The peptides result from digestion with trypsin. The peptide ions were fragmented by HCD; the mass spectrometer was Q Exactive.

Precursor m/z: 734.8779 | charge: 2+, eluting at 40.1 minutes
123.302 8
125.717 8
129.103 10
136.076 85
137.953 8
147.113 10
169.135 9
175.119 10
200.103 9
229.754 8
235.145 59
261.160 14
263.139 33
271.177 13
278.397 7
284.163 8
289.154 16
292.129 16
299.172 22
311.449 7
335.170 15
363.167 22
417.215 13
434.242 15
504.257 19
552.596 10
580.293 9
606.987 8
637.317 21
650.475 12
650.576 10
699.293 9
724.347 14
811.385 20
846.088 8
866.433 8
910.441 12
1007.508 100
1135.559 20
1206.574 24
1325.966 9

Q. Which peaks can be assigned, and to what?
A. 147.113: y1 | 637.317: y5 | 724.347: y6 | 811.385: y7 | 910.441: y8 | 1007.508: y9 | 504.257: y9(2+) | 1135.559: y11 | 263.139: b2 | 129.103: y1-H2O | 235.145: a2 | 200.103: internal AGA | 292.129: internal YAG | 363.167: internal YAGA | 136.076: immonium Y

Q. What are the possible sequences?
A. VYAGAPVSSPEYTK
Probability correct: 99%

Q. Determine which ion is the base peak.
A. m/z 1007.508, ion y9, the last 9 residues (PVSSPEYTK), charge 1+.

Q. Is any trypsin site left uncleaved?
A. Count: 0.

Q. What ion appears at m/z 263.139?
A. At m/z 263.139 the ion is b2, which denotes the first 2 residues (VY), charge 1+.